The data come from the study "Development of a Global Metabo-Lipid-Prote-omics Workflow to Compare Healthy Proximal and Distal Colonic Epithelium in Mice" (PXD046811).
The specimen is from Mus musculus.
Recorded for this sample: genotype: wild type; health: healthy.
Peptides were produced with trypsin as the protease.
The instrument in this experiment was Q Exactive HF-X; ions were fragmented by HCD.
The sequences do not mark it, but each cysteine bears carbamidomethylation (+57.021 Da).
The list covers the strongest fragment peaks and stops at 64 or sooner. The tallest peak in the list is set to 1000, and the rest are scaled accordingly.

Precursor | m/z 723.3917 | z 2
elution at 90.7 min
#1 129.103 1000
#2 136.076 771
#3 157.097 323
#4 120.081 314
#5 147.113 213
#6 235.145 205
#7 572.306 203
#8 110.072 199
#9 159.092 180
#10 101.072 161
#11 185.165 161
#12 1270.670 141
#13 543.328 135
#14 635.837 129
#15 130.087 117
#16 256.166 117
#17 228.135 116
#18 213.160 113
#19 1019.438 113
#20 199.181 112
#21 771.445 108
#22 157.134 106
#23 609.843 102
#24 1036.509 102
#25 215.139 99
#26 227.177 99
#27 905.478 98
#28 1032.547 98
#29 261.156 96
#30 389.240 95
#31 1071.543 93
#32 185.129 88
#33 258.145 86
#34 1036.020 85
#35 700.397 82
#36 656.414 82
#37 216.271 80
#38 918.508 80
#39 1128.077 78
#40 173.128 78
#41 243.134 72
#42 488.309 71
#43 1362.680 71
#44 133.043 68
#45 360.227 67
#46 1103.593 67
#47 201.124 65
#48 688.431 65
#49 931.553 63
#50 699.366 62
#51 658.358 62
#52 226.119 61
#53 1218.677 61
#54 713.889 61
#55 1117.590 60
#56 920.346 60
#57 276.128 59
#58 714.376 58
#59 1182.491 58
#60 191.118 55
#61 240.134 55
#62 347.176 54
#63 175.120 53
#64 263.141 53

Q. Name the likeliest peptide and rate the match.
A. ALGTANFDLPASLR (0.99)

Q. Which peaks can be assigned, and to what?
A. immonium F at 120.081, a2 at 157.134, y1 at 175.120, b2 at 185.129, y5 at 543.328, y6 at 656.414, y7 at 771.445, y8 at 918.508, y9 at 1032.547, b11 at 1071.543, y10 at 1103.593

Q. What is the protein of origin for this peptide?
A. Arginine/serine-rich protein 1 (Rsrp1, Q3UC65), residues 201 to 214.

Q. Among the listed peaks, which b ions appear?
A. b2 and b11.

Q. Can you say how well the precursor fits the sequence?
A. Error +1.0 ppm vs. calculated m/z 723.3910.

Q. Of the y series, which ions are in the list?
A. y1, y5, y6, y7, y8, y9 and y10.